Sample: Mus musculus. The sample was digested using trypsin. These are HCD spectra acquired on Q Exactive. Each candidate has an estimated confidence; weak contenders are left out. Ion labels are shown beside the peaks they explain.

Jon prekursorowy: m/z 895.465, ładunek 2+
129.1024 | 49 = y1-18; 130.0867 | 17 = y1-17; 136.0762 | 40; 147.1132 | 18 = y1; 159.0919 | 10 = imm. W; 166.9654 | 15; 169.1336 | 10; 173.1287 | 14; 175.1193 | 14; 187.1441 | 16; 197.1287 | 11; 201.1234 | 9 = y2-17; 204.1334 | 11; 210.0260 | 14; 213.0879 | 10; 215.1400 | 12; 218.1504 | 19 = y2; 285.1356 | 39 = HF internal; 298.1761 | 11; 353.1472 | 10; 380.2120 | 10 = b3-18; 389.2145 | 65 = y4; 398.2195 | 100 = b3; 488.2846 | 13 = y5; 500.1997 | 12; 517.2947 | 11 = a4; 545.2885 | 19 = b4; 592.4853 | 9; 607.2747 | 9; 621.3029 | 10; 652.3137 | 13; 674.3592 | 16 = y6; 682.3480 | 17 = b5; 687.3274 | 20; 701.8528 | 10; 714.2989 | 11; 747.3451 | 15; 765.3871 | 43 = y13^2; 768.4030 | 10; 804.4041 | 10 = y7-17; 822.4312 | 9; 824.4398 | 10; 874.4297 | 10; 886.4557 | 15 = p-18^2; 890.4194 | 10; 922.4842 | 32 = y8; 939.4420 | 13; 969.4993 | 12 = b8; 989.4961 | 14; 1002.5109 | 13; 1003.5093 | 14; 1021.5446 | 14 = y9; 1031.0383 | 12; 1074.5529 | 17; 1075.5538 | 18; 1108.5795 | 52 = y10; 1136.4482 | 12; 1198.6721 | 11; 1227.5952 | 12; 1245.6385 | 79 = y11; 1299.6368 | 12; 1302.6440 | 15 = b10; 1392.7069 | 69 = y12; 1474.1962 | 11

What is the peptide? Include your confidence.
FLHFHSVTFWVGNAK, very high, 99%